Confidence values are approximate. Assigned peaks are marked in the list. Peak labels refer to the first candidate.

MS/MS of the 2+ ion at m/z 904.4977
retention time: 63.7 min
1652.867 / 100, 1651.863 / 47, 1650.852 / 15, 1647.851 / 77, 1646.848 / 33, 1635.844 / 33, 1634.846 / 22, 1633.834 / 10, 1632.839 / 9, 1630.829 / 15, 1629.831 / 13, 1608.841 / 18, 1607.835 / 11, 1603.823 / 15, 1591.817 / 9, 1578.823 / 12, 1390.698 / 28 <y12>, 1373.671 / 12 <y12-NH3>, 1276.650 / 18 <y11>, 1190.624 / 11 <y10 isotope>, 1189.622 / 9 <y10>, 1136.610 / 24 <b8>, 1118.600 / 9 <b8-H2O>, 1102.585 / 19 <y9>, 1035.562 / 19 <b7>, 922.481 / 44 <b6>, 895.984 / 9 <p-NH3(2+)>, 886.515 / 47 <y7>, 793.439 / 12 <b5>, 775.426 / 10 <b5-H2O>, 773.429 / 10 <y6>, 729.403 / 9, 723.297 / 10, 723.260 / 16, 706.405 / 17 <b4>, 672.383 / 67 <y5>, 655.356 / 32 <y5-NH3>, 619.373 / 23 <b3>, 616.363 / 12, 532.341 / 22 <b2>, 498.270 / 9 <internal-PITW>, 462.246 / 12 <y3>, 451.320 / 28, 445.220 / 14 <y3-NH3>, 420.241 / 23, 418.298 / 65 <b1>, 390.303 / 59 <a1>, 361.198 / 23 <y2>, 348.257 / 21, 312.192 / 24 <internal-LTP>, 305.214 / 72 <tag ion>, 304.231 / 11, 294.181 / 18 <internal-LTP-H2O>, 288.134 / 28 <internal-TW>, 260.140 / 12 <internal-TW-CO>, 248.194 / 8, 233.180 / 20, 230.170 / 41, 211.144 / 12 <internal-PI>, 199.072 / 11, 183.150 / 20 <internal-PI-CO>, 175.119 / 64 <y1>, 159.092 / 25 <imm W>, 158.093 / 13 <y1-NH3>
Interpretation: (+304.21)-LNSSSELTPITWR
Probability correct: 99%
Could also be: none in contention
Chemical formula: C74[13C]7H131N19[15N]2O25 | Calculated mass: 1806.9801 Da | Precursor error: +0.4 ppm | Intensity explained: 58% | Observed mass: 1806.981 Da | Residues whose order the peaks leave open: P9-I10

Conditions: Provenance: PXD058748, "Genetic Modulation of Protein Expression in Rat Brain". In terms of species, the sample is from Rattus norvegicus. Sample conditions: material: whole brain. The proteins had been digested by trypsin. Mass spectrometer Orbitrap Fusion, fragmentation HCD.